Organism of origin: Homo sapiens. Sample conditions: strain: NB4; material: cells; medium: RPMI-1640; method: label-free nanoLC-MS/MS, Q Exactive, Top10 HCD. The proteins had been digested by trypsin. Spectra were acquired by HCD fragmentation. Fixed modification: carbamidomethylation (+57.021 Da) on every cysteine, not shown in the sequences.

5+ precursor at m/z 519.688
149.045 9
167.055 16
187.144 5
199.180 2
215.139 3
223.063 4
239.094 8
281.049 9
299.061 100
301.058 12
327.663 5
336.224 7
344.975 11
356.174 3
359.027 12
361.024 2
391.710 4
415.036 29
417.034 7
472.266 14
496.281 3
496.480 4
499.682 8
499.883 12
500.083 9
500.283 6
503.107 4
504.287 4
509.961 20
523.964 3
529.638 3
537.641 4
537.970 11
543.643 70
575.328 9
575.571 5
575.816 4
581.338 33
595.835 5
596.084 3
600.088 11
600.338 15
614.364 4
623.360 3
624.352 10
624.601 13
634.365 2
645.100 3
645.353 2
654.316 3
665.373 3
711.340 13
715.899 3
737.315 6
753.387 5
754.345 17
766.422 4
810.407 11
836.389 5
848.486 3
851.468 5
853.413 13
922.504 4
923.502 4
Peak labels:
m/z 336.224: y5++
m/z 472.266: y11+++
m/z 509.961: y12+++
m/z 543.643: y13+++
m/z 581.338: y14+++
m/z 614.364: y15+++
m/z 499.682: y21^5
m/z 754.345: b7
m/z 853.413: b8
m/z 737.315: b7-NH3
m/z 836.389: b8-NH3
m/z 654.316: PVREGD internal
m/z 499.883: y21^5 isotope
m/z 500.083: y21^5 2nd isotope
m/z 500.283: y21^5 3rd isotope
Peptide: [Carbamyl]-GPVREGDVLTLLESEREARRLR (very likely)
Modifications: carbamylation on the N-terminus; Formula: C108H188N38O36; Intensity explained: 35%; Protein match: Small ribosomal subunit protein eS28 (RPS28, P62857); Residues: 48-69; Taxon: Homo sapiens; Measured neutral mass: 2593.404 Da